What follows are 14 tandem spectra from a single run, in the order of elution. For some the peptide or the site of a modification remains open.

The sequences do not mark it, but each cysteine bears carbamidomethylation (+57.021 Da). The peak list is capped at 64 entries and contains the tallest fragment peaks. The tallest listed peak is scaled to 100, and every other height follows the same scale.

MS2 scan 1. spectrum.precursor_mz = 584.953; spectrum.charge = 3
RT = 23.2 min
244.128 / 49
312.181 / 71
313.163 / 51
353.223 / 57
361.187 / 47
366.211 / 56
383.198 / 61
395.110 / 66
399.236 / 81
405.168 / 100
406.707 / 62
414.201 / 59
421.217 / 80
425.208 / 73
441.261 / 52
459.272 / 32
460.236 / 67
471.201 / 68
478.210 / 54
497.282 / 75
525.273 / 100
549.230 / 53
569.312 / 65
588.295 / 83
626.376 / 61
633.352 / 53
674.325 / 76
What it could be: unassigned
Precursor neutral mass: 1751.837 Da

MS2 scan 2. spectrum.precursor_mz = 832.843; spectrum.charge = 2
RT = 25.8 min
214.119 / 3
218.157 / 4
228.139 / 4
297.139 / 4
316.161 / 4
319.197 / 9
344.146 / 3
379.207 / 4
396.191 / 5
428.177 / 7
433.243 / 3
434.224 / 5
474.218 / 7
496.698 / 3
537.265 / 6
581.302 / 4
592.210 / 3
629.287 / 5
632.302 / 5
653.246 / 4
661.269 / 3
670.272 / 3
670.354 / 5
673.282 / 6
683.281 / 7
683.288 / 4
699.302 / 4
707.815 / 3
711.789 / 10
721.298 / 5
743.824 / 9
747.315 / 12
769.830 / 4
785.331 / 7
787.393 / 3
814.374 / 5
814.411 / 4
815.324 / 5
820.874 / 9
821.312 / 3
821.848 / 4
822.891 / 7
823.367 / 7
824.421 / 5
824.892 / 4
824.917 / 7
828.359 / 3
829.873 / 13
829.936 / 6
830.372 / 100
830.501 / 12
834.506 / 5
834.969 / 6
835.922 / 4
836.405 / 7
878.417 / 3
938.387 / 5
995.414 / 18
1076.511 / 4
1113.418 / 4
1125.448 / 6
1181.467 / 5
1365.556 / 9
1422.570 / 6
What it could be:
1. NGAGPSGEGGEEEDGFR [probable]
Intensity explained: 19%; Precursor neutral mass: 1663.671 Da
Ions assigned:
| m/z | ion |
|---|---|
| 379.207 | y(3) |
| 938.387 | y(8) |
| 995.414 | y(9) |
| 1181.467 | y(11) |
| 1365.556 | y(13) |
| 683.281 | y(13)^2 |
| 1422.570 | y(14) |
| 711.789 | y(14)^2 |
| 747.315 | y(15)^2 |
| 670.272 | b(8) |
| 653.246 | b(8)-17 |

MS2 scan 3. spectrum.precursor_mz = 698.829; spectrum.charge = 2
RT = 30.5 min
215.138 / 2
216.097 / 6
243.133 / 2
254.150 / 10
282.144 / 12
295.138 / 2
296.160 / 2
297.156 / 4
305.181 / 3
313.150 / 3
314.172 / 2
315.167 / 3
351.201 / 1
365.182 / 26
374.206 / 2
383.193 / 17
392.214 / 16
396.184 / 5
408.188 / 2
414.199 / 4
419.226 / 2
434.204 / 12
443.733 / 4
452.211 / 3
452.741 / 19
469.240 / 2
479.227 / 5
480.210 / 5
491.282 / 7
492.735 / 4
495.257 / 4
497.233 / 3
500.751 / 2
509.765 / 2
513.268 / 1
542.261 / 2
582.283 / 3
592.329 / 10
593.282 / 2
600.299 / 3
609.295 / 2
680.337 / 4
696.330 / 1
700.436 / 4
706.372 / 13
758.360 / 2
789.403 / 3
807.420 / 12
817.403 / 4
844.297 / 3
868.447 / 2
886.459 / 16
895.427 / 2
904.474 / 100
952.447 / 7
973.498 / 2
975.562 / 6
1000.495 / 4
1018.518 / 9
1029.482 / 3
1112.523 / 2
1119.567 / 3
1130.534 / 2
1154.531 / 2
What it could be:
1. ELAMGSQGGFGQSK [probable]
Intensity explained: 7%; Precursor neutral mass: 1395.643 Da
Ions assigned:
| m/z | ion |
|---|---|
| 419.226 | y(4) |
| 680.337 | y(7) |
| 895.427 | y(9) |
| 952.447 | y(10) |
| 1154.531 | y(12) |
| 243.133 | b(2) |
| 314.172 | b(3) |
| 396.184 | y(8)-17^2 |
| 296.160 | b(3)-18 |
| 215.138 | a(2) |

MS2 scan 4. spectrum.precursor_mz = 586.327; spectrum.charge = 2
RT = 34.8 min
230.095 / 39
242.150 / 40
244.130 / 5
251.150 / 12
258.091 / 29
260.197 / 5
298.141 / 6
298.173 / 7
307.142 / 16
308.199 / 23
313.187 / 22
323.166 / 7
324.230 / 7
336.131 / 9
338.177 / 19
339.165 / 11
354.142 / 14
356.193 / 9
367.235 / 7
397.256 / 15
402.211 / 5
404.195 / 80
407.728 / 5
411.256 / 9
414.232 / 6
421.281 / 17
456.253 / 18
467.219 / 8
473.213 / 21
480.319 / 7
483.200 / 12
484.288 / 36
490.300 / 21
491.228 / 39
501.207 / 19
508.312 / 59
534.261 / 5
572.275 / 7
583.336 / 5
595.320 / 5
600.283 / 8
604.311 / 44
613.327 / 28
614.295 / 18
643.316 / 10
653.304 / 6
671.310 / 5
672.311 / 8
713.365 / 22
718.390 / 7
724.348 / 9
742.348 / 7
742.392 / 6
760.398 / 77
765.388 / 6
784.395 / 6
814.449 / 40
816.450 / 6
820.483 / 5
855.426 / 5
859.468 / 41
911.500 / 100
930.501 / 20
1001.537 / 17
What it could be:
1. GLAAVFESHLK [confident]
Intensity explained: 30%; Precursor neutral mass: 1170.639 Da
Ions assigned:
| m/z | ion |
|---|---|
| 260.197 | y(2) |
| 397.256 | y(3) |
| 484.288 | y(4) |
| 613.327 | y(5) |
| 760.398 | y(6) |
| 859.468 | y(7) |
| 930.501 | y(8) |
| 1001.537 | y(9) |
| 242.150 | b(3) |
| 313.187 | b(4) |
| 595.320 | y(5)-18 |
| 742.392 | y(6)-18 |
| 336.131 | ESH-18 internal |
| 354.142 | ESH internal |
| 501.207 | FESH internal |

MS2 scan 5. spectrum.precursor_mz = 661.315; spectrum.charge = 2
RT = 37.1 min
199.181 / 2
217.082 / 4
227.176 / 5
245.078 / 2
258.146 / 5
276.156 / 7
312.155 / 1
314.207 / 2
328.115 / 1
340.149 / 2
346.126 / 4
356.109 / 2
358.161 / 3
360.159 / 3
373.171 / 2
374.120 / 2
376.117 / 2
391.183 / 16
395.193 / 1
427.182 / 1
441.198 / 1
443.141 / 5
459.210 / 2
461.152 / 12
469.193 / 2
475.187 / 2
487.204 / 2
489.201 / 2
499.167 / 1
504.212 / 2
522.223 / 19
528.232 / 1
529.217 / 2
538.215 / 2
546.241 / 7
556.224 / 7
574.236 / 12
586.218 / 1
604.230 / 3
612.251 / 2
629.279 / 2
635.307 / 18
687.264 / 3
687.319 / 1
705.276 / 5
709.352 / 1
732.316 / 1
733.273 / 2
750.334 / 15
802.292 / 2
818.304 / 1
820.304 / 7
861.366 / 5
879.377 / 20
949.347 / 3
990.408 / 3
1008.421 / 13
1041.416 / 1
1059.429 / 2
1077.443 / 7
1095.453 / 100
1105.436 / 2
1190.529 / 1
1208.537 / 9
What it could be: no confident match
Precursor neutral mass: 1320.615 Da

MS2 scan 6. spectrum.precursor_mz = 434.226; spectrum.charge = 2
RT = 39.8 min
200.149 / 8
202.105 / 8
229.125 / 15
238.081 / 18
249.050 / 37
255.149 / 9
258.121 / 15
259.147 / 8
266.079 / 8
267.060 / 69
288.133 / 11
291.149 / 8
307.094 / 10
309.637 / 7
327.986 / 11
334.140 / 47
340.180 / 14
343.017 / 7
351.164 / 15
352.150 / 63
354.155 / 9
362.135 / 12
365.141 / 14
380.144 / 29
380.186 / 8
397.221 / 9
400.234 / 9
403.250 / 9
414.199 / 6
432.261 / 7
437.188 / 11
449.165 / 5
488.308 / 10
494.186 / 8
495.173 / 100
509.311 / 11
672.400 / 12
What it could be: none found
Precursor neutral mass: 866.437 Da

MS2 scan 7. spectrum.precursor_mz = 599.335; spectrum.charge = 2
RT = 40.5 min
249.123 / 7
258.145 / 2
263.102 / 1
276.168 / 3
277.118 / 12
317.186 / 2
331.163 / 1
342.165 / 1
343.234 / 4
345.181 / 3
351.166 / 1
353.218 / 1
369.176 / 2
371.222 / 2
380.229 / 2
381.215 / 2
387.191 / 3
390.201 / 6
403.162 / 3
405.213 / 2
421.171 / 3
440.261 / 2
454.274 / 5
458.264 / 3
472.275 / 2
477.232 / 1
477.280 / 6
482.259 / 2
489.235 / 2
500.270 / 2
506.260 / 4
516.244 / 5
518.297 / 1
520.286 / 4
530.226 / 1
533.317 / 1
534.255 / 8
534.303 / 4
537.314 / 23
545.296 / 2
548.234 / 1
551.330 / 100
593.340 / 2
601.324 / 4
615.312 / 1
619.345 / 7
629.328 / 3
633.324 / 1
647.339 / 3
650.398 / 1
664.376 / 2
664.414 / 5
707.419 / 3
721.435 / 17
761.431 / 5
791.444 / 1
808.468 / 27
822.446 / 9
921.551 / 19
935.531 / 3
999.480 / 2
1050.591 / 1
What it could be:
1. FEIQLYKTR [possible]
Precursor neutral mass: 1196.655 Da
Ions assigned:
| m/z | ion |
|---|---|
| 276.168 | y(2) |
| 808.468 | y(6) |
| 921.551 | y(7) |
| 1050.591 | y(8) |
| 277.118 | b(2) |
| 390.201 | b(3) |
| 791.444 | y(6)-17 |
| 249.123 | a(2) |
| 405.213 | QLY internal |
| 518.297 | IQLY internal |

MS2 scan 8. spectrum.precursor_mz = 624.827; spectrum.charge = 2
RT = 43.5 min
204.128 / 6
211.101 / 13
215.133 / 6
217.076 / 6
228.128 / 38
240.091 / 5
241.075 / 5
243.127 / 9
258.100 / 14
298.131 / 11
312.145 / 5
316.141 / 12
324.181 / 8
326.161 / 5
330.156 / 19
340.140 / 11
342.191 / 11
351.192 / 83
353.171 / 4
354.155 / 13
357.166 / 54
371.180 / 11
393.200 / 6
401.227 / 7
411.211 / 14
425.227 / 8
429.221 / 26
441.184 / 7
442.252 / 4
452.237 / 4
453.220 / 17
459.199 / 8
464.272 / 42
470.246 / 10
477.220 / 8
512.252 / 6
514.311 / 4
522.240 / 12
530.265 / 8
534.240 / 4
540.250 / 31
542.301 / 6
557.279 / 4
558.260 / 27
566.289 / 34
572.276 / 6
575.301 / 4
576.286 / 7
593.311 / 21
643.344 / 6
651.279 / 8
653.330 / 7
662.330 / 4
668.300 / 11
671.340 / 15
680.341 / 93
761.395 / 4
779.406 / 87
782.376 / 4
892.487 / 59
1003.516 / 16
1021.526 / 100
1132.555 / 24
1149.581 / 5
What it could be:
1. LKNM[Oxidation]LYHSAR [unlikely]
Precursor neutral mass: 1247.639 Da
Ions assigned:
| m/z | ion |
|---|---|
| 470.246 | y(4) |
| 779.406 | b(6) |
| 1003.516 | b(8) |
| 452.237 | y(4)-18 |
| 453.220 | y(4)-17 |
| 761.395 | b(6)-18 |

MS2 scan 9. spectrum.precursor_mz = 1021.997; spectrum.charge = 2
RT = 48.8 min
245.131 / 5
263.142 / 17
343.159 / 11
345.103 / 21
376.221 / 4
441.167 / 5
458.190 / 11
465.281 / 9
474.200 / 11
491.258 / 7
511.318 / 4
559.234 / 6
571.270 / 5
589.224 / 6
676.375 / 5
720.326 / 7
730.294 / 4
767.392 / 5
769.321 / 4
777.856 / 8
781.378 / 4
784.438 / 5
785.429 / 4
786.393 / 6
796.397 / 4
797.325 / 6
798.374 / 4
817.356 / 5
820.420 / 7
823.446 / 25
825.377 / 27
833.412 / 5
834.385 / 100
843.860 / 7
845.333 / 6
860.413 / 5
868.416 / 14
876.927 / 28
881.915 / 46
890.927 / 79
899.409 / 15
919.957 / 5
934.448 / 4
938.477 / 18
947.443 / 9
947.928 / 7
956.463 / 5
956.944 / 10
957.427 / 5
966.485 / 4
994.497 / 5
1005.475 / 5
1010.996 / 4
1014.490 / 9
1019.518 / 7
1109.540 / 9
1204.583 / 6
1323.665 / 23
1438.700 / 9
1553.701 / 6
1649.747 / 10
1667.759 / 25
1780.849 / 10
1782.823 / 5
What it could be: none found
Precursor neutral mass: 2041.979 Da

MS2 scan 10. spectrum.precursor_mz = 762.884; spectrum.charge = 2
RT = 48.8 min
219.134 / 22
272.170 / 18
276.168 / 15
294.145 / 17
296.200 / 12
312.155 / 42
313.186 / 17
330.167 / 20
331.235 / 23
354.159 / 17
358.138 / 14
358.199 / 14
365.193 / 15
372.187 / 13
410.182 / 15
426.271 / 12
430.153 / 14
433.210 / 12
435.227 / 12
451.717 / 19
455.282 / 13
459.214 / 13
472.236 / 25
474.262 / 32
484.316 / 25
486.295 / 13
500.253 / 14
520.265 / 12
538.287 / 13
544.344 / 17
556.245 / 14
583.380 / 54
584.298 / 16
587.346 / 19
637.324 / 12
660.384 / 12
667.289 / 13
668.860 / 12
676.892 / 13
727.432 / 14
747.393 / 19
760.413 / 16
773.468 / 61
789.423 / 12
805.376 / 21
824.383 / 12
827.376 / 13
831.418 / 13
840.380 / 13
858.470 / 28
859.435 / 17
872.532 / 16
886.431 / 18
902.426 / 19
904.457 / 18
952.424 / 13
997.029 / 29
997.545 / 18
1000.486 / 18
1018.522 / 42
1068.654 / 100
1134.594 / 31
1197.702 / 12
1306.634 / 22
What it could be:
1. KLELVGSMFEDGSL [probable]
Intensity explained: 16%; Precursor neutral mass: 1523.753 Da
Ions assigned:
| m/z | ion |
|---|---|
| 219.134 | y(2) |
| 667.289 | y(6) |
| 484.316 | b(4) |
| 583.380 | b(5) |
| 727.432 | b(7) |
| 858.470 | b(8) |
| 1134.594 | b(10) |
| 1306.634 | b(12) |

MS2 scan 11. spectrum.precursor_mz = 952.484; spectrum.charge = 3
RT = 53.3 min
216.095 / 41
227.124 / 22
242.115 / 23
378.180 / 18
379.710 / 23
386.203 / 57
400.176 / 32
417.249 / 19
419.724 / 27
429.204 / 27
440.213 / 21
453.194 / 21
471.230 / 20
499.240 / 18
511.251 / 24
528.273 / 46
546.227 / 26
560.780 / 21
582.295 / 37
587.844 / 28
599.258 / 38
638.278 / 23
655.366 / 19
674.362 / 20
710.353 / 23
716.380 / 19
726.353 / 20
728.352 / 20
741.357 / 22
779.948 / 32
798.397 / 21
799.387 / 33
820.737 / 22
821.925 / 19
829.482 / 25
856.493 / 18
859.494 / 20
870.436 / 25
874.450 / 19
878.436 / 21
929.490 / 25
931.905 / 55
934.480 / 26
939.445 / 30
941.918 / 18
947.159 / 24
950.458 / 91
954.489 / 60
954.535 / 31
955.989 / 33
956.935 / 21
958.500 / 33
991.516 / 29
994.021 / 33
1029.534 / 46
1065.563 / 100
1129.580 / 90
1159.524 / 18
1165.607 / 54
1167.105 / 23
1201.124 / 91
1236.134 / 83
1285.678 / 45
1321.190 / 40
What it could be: unassigned
Precursor neutral mass: 2854.430 Da

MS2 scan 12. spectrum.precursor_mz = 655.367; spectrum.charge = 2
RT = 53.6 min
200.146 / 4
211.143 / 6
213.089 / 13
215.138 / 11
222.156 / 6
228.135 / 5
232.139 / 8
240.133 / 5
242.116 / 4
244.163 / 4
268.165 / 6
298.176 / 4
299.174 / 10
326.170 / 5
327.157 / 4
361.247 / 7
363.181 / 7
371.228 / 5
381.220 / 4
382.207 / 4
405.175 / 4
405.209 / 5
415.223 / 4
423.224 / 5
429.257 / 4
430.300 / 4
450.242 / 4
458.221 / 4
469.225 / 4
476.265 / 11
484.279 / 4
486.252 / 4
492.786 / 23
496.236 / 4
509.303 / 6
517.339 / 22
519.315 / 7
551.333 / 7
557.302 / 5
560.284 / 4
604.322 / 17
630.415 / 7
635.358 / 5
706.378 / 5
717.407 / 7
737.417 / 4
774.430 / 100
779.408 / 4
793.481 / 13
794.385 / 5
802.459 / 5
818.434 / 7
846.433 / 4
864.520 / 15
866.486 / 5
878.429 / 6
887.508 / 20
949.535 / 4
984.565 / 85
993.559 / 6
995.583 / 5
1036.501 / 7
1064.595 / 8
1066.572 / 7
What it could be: not identified
Precursor neutral mass: 1308.719 Da

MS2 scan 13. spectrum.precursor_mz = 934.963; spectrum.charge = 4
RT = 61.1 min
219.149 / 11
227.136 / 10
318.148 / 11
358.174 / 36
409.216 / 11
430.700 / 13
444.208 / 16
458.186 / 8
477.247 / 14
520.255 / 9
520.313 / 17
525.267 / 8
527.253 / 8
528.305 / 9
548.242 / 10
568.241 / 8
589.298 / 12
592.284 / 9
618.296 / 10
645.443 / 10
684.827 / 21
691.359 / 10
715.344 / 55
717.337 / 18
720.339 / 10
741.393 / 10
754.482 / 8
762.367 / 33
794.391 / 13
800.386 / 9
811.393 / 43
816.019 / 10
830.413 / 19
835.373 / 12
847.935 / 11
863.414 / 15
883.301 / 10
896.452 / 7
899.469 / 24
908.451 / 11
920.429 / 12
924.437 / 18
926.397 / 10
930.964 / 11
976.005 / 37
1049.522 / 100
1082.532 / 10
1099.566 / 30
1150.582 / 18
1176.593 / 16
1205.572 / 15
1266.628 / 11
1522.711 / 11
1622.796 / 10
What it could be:
1. FVEGDTITGGDLYATVFENTLMNHLVALPPDAMGK [probable]
Intensity explained: 50%; Protein: V-type proton ATPase catalytic subunit A (VHA-A, O23654); Precursor neutral mass: 3735.823 Da
Ions assigned:
| m/z | ion |
|---|---|
| 618.296 | y(6) |
| 715.344 | y(7) |
| 358.174 | y(7)^2 |
| 899.469 | y(9) |
| 976.005 | y(18)^2 |
| 1049.522 | y(19)^2 |
| 1266.628 | y(23)^2 |
| 548.242 | b(5) |
| 762.367 | b(7) |
| 863.414 | b(8) |
| 920.429 | b(9) |
| 1205.572 | b(12) |
| 318.148 | y(3)-17 |
| 811.393 | y(8)-17 |
| 1176.593 | y(22)-17^2 |
| 1522.711 | b(15)-18 |
| 219.149 | a(2) |

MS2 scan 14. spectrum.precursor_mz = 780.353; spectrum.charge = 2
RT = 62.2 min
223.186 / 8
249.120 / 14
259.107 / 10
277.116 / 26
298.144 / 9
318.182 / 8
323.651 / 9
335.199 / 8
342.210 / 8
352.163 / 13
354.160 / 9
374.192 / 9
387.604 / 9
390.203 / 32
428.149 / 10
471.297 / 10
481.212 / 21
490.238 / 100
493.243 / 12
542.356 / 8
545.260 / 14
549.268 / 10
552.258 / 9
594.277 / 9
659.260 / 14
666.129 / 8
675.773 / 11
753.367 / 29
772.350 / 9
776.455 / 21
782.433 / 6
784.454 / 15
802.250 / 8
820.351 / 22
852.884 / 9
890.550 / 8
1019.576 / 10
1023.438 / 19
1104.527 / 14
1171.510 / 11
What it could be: not identified
Precursor neutral mass: 1558.691 Da

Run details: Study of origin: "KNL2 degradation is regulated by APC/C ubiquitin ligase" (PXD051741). The sample material stems from Arabidopsis thaliana. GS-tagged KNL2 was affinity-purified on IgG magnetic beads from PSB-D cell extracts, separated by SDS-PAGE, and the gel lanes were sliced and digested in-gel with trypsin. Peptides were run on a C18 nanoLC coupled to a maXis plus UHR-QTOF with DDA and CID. The sample: extract: IgG bead affinity purification, in-gel tryptic digest. The digesting enzyme was trypsin. The mass spectrometer was maXis.